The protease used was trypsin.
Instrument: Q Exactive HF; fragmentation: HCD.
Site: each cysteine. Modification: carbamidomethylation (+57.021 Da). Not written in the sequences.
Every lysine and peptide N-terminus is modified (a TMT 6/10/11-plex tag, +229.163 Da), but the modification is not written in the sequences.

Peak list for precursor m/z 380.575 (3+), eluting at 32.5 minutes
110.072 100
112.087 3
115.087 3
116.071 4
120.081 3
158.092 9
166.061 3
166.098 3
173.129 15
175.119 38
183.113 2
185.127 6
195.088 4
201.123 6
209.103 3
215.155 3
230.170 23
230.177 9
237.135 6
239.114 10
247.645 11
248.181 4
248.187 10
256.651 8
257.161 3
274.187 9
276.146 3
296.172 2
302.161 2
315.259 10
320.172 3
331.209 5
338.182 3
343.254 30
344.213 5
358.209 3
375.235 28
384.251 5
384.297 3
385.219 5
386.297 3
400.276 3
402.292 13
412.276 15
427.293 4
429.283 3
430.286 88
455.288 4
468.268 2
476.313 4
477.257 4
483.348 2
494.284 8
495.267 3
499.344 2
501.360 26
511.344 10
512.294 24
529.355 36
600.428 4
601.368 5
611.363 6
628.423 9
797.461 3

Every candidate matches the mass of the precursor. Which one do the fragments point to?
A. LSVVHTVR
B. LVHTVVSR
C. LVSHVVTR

The answer is A, LSVVHTVR.

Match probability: 0.99
Peaks accounted for:
175.12  y(1)
274.19  y(2)
375.24  y(3)
512.29  y(4)
256.65  y(4)++
611.36  y(5)
797.46  y(7)
343.25  b(1)
430.29  b(2)
529.36  b(3)
628.42  b(4)
158.09  y(1)-NH3
257.16  y(2)-NH3
358.21  y(3)-NH3
494.28  y(4)-H2O
495.27  y(4)-NH3
247.65  y(4)-H2O++
412.28  b(2)-H2O
511.34  b(3)-H2O
315.26  a(1)
402.29  a(2)
501.36  a(3)
600.43  a(4)
173.13  internal-TV-CO
183.11  internal-TV-H2O
201.12  internal-TV
237.14  internal-VH
239.11  internal-HT
320.17  internal-VHT-H2O
338.18  internal-VHT
110.07  imm. H
112.09  imm. R-NH3
230.17  intact tag